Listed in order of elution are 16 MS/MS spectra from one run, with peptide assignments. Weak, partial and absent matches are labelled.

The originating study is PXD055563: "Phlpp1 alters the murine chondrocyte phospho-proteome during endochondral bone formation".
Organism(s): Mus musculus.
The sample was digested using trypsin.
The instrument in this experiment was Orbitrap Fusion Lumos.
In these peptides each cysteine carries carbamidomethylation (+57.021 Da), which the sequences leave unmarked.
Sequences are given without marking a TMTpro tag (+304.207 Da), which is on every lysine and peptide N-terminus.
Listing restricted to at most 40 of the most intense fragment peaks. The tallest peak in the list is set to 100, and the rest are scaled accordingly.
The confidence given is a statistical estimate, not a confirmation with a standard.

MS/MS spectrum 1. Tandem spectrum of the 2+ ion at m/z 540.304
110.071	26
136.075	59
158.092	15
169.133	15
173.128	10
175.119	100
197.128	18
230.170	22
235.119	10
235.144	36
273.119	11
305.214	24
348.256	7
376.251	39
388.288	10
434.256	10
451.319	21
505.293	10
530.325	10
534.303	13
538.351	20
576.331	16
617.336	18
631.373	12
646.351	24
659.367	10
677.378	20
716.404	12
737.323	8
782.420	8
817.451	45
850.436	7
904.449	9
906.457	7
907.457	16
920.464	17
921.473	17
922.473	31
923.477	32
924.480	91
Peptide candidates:
#1 EAATIDR (98%)
PTMs: only the fixed ones
Explained intensity: 27%
Organism: Mus musculus
Annotated peaks:
* 158.092 = y1-17
* 175.119 = y1
* 273.119 = y2-17
* 305.214 = cleaved tag
* 434.256 = b1
* 505.293 = b2
* 576.331 = b3
* 646.351 = y6
* 659.367 = b4-18
* 677.378 = b4

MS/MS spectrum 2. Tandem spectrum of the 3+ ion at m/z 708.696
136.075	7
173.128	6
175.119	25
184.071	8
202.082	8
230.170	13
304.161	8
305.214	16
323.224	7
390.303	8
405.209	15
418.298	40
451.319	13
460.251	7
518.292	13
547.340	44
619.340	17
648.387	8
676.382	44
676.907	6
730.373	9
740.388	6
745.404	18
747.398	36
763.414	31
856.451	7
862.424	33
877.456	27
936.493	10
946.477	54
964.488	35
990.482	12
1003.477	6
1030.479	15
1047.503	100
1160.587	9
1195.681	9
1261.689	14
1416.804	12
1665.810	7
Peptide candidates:
#1 LEESNSIGQDQTLTER (99%)
PTMs: only the fixed ones
Explained intensity: 84%
Organism: Mus musculus
Annotated peaks:
* 175.119 = y1
* 184.071 = internal SN-18
* 202.082 = internal SN
* 304.161 = y2
* 305.214 = cleaved tag
* 390.303 = a1
* 405.209 = y3
* 418.298 = b1
* 518.292 = y4
* 547.340 = b2
* 619.340 = y5
* 648.387 = a3
* 676.382 = b3
* 730.373 = y6-17
* 745.404 = b4-18
* 747.398 = y6
* 763.414 = b4
* 862.424 = y7
* 877.456 = b5
* 936.493 = a6
* 946.477 = b6-18
* 964.488 = b6
* 990.482 = y8
* 1030.479 = y9-17
* 1047.503 = y9
* 1160.587 = y10

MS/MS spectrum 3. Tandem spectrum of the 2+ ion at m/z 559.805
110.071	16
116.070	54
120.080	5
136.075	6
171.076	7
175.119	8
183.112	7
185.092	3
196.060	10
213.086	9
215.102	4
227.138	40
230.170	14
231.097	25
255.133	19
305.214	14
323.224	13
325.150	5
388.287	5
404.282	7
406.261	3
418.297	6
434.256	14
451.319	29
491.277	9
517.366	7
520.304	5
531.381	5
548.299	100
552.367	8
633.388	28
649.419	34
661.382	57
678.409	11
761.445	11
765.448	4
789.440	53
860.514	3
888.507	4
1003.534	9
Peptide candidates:
#1 EGGLQVDP (99%)
PTMs: only the fixed ones
Explained intensity: 60%
Organism: Mus musculus
Annotated peaks:
* 116.070 = y1
* 213.086 = y2-18
* 215.102 = internal VD
* 231.097 = y2
* 305.214 = cleaved tag
* 406.261 = a1
* 434.256 = b1
* 491.277 = b2
* 520.304 = a3
* 548.299 = b3
* 633.388 = a4
* 661.382 = b4
* 761.445 = a5
* 789.440 = b5
* 860.514 = a6
* 888.507 = b6
* 1003.534 = b7

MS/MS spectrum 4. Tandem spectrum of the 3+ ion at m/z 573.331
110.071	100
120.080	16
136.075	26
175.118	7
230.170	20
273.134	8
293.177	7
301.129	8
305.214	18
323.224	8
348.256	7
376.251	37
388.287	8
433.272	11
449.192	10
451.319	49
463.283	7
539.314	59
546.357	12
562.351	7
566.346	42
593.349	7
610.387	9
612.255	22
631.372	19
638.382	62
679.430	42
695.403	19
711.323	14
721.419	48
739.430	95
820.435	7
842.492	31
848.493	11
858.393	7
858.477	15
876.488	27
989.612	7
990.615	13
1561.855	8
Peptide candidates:
#1 AYVTHYLDK (99%)
PTMs: only the fixed ones
Explained intensity: 75%
Organism: Mus musculus
Annotated peaks:
* 110.071 = Imm-H
* 136.075 = Imm-Y
* 273.134 = internal HY-28
* 301.129 = internal HY
* 305.214 = cleaved tag
* 348.256 = a1
* 376.251 = b1
* 451.319 = y1
* 539.314 = b2
* 566.346 = y2
* 610.387 = a3
* 638.382 = b3
* 679.430 = y3
* 721.419 = b4-18
* 739.430 = b4
* 842.492 = y4
* 848.493 = a5
* 858.477 = b5-18
* 876.488 = b5

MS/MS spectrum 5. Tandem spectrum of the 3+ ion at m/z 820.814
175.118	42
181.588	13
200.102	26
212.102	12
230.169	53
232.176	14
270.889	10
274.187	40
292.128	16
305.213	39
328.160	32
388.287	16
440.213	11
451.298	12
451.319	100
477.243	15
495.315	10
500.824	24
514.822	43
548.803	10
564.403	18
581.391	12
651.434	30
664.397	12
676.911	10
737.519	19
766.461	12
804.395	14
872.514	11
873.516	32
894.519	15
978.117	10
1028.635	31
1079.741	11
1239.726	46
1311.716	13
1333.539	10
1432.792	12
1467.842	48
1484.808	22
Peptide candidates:
#1 KYQPNIDVQDSIK (99%)
PTMs: only the fixed ones
Explained intensity: 50%
Organism: Mus musculus
Annotated peaks:
* 212.102 = internal PN
* 292.128 = internal YQ
* 305.213 = cleaved tag
* 440.213 = internal PNID
* 451.319 = y1
* 514.822 = b3^2+
* 564.403 = y2
* 651.434 = y3
* 676.911 = b6^2+
* 737.519 = b1
* 766.461 = y4
* 894.519 = y5
* 1028.635 = b3
* 1239.726 = b5
* 1432.792 = y10
* 1467.842 = b7

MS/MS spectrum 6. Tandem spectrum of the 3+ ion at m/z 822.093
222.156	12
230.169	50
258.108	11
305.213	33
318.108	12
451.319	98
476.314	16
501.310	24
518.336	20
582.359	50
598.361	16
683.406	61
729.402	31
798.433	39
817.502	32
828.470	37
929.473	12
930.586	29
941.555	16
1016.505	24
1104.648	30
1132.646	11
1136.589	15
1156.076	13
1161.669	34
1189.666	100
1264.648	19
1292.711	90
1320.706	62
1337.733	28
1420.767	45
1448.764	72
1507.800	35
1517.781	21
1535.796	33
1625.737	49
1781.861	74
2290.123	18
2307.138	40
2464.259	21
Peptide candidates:
#1 GRPMVISSGMQSMDTMK (99%)
PTMs: only the fixed ones
Explained intensity: 76%
Organism: Mus musculus
Annotated peaks:
* 305.213 = cleaved tag
* 451.319 = y1
* 501.310 = b2-17
* 518.336 = b2
* 582.359 = y2
* 598.361 = b3-17
* 683.406 = y3
* 729.402 = b4-17
* 798.433 = y4
* 828.470 = b5-17
* 929.473 = y5
* 941.555 = b6-17
* 1016.505 = y6
* 1104.648 = a8
* 1132.646 = b8
* 1161.669 = a9
* 1189.666 = b9
* 1292.711 = a10
* 1320.706 = b10
* 1420.767 = a11
* 1448.764 = b11
* 1507.800 = a12
* 1517.781 = b12-18
* 1535.796 = b12
* 1781.861 = b14
* 2464.259 = prec

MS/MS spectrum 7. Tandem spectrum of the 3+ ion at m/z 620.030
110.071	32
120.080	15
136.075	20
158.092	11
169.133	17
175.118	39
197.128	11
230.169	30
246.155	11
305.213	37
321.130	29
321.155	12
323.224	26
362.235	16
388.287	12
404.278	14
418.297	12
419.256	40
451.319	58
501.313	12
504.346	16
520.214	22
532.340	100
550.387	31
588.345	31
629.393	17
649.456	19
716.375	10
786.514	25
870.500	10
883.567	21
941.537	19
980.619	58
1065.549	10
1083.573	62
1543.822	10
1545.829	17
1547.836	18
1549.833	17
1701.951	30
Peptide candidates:
#1 YLEKPMEIAR (90%)
PTMs: only the fixed ones
Explained intensity: 13%
Organism: Mus musculus
Annotated peaks:
* 136.075 = Imm-Y
* 158.092 = y1-17
* 175.118 = y1
* 246.155 = y2
* 305.213 = cleaved tag
* 716.375 = y6
Probably co-isolated: NLPPSGAVPVTGTPPHVVK, charge 4, m/z 619.62; its peaks: y1 451.319, b2 532.340, y2 550.387, b3 629.393, y3 649.456, y4 786.514, b6 870.500, y5 883.567, b7 941.537, y6 980.619

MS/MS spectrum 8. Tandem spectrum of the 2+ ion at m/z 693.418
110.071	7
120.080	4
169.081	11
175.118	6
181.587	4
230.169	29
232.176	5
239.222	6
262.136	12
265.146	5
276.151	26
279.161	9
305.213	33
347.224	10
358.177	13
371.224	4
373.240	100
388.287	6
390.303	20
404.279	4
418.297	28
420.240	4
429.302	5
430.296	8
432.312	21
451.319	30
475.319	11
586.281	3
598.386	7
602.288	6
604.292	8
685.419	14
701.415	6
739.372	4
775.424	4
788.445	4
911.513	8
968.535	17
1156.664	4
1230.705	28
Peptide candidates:
#1 LGPESFK (99%)
PTMs: only the fixed ones
Explained intensity: 34%
Organism: Mus musculus
Annotated peaks:
* 120.080 = Imm-F
* 305.213 = cleaved tag
* 390.303 = a1
* 418.297 = b1
* 451.319 = y1
* 475.319 = b2
* 598.386 = y2
* 685.419 = y3
* 701.415 = b4
* 788.445 = b5
* 911.513 = y5
* 968.535 = y6

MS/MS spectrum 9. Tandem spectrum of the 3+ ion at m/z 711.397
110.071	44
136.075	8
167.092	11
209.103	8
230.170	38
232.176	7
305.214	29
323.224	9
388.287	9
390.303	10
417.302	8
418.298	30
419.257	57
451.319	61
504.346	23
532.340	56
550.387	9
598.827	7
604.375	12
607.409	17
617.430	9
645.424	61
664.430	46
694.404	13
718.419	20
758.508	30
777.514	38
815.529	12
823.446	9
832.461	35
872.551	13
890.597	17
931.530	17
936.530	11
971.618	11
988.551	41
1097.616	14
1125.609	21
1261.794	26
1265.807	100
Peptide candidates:
#1 LWNNVGHALENEK (99%)
PTMs: only the fixed ones
Explained intensity: 38%
Organism: Mus musculus
Annotated peaks:
* 110.071 = Imm-H
* 305.214 = cleaved tag
* 390.303 = a1
* 418.298 = b1
* 451.319 = y1
* 598.827 = b8^2+
* 604.375 = b2
* 694.404 = y3
* 718.419 = b3
* 823.446 = y4
* 832.461 = b4
* 931.530 = b5
* 936.530 = y5
* 988.551 = b6
* 1097.616 = a7
* 1125.609 = b7

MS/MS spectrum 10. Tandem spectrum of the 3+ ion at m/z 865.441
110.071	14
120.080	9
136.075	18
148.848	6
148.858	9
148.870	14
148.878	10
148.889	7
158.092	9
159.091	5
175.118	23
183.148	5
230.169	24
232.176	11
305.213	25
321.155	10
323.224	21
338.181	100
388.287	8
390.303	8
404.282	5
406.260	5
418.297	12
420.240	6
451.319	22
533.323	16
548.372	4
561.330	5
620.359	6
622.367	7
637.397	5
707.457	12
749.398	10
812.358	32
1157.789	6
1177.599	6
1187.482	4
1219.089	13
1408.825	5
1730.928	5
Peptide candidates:
#1 LDSELKNMQDMVEDYR (99%)
PTMs: only the fixed ones
Explained intensity: 53%
Organism: Homo sapiens
Annotated peaks:
* 136.075 = Imm-Y
* 158.092 = y1-17
* 175.118 = y1
* 305.213 = cleaved tag
* 321.155 = y2-17
* 338.181 = y2
* 390.303 = a1
* 418.297 = b1
* 533.323 = b2
* 620.359 = b3
* 749.398 = b4
* 812.358 = y6
* 1408.825 = b7

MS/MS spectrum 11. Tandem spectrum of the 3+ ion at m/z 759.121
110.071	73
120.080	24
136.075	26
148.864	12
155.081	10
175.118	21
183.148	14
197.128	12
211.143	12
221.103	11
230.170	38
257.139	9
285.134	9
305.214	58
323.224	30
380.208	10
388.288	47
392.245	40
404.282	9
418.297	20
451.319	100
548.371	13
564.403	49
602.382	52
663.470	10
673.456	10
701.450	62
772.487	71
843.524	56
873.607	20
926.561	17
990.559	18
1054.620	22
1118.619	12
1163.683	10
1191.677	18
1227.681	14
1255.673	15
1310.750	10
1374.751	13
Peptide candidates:
#1 SPLVAAM(+15.99)QHFLPVLK (99%)
PTMs: oxidation on M7
Explained intensity: 74%
Organism: Mus musculus
Annotated peaks:
* 110.071 = Imm-H
* 120.080 = Imm-F
* 183.148 = internal PL-28
* 197.128 = internal PV
* 211.143 = internal PL
* 257.139 = internal HF-28
* 285.134 = internal HF
* 305.214 = cleaved tag
* 392.245 = b1
* 451.319 = y1
* 564.403 = y2
* 602.382 = b3
* 663.470 = y3
* 673.456 = a4
* 701.450 = b4
* 772.487 = b5
* 843.524 = b6
* 873.607 = y5
* 926.561 = b7-64
* 990.559 = b7
* 1054.620 = b8-64
* 1118.619 = b8
* 1191.677 = b9-64
* 1227.681 = a9
* 1255.673 = b9

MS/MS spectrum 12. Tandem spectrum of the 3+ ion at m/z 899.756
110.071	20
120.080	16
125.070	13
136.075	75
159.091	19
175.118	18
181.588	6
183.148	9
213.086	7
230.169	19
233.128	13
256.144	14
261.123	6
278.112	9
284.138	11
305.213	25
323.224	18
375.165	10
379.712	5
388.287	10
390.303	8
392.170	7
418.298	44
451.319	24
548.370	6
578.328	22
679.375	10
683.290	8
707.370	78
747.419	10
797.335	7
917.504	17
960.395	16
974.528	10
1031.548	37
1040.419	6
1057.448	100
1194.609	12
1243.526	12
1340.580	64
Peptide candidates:
#1 ICEPLGGYYPWPYNYQGCR (99%)
PTMs: only the fixed ones
Explained intensity: 80%
Organism: Mus musculus
Annotated peaks:
* 136.075 = Imm-Y
* 159.091 = Imm-W
* 175.118 = y1
* 233.128 = internal YP-28
* 256.144 = internal PW-28
* 261.123 = internal YP
* 278.112 = internal YN
* 284.138 = internal PW
* 305.213 = cleaved tag
* 375.165 = internal PYN
* 390.303 = a1
* 392.170 = y3
* 418.298 = b1
* 578.328 = b2
* 679.375 = a3
* 683.290 = y5
* 707.370 = b3
* 797.335 = y6
* 917.504 = b5
* 960.395 = y7
* 974.528 = b6
* 1031.548 = b7
* 1040.419 = y8-17
* 1057.448 = y8
* 1194.609 = b8
* 1243.526 = y9
* 1340.580 = y10

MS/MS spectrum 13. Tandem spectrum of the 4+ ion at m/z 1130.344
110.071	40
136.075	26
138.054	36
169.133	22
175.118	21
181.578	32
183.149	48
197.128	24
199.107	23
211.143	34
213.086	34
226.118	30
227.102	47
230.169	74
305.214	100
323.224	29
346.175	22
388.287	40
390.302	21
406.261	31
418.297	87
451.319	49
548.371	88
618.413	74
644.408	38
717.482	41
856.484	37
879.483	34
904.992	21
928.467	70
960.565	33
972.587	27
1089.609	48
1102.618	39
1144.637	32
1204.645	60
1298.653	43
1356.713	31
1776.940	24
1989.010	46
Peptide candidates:
#1 TLVVQDEPVGGDTPVPFTPYASATGQTPLAPEVGGAENK (60%)
Annotated peaks:
* 136.075 = Imm-Y
* 305.214 = cleaved tag
* 346.175 = internal PFT
* 406.261 = b1
* 451.319 = y1
* 618.413 = b3
* 717.482 = b4
* 879.483 = y6
* 960.565 = b6
* 1089.609 = b7
* 1204.645 = y9

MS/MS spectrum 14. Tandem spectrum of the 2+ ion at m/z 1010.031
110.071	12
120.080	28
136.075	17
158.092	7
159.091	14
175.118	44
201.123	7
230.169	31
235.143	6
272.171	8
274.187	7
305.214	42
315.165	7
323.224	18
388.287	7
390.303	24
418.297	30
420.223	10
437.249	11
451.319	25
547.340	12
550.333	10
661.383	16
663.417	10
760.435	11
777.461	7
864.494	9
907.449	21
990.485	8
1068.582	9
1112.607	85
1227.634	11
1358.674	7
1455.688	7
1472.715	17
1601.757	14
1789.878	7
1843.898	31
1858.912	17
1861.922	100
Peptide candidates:
#1 IENMDTFSNLLYVR (99%)
PTMs: only the fixed ones
Explained intensity: 62%
Organism: Mus musculus
Annotated peaks:
* 120.080 = Imm-F
* 136.075 = Imm-Y
* 158.092 = y1-17
* 175.118 = y1
* 274.187 = y2
* 305.214 = cleaved tag
* 315.165 = internal SNL
* 390.303 = a1
* 418.297 = b1
* 420.223 = y3-17
* 437.249 = y3
* 547.340 = b2
* 550.333 = y4
* 661.383 = b3
* 663.417 = y5
* 760.435 = y6-17
* 777.461 = y6
* 864.494 = y7
* 907.449 = b5
* 990.485 = b6-18
* 1112.607 = y9
* 1227.634 = y10
* 1358.674 = y11
* 1455.688 = y12-17
* 1472.715 = y12
* 1601.757 = y13

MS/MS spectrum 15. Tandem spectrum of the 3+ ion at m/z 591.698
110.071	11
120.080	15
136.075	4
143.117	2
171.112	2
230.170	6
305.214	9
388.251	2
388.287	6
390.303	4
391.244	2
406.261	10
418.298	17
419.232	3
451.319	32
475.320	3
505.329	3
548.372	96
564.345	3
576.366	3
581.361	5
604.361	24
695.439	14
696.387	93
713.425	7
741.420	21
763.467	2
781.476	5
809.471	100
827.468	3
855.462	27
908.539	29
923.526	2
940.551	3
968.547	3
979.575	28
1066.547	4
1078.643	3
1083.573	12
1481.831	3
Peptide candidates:
#1 LYDIVAVFPK (99%)
PTMs: only the fixed ones
Explained intensity: 74%
Organism: Mus musculus
Annotated peaks:
* 120.080 = Imm-F
* 136.075 = Imm-Y
* 143.117 = internal VA-28
* 171.112 = internal VA
* 305.214 = cleaved tag
* 390.303 = a1
* 418.298 = b1
* 451.319 = y1
* 548.372 = y2
* 581.361 = b2
* 695.439 = y3
* 696.387 = b3
* 781.476 = a4
* 809.471 = b4
* 908.539 = b5
* 979.575 = b6
* 1078.643 = b7

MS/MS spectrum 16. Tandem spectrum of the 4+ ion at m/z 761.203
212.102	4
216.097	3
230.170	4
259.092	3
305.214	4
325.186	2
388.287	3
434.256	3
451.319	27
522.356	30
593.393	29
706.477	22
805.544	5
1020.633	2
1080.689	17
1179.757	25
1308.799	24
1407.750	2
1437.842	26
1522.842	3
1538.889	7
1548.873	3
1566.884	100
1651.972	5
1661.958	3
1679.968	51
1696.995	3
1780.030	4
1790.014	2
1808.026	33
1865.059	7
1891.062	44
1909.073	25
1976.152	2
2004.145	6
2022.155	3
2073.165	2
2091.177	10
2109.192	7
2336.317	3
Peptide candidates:
#1 ELTKVEEEIQTLSQVLAAK (99%)
PTMs: only the fixed ones
Explained intensity: 94%
Organism: Mus musculus
Annotated peaks:
* 216.097 = internal SQ
* 259.092 = internal EE
* 305.214 = cleaved tag
* 434.256 = b1
* 451.319 = y1
* 522.356 = y2
* 593.393 = y3
* 706.477 = y4
* 805.544 = y5
* 1020.633 = y7
* 1080.689 = b4
* 1179.757 = b5
* 1308.799 = b6
* 1437.842 = b7
* 1538.889 = a8
* 1548.873 = b8-18
* 1566.884 = b8
* 1651.972 = a9
* 1661.958 = b9-18
* 1679.968 = b9
* 1780.030 = a10
* 1790.014 = b10-18
* 1808.026 = b10
* 1891.062 = b11-18
* 1909.073 = b11
* 2004.145 = b12-18
* 2022.155 = b12
* 2091.177 = b13-18
* 2109.192 = b13
* 2336.317 = b15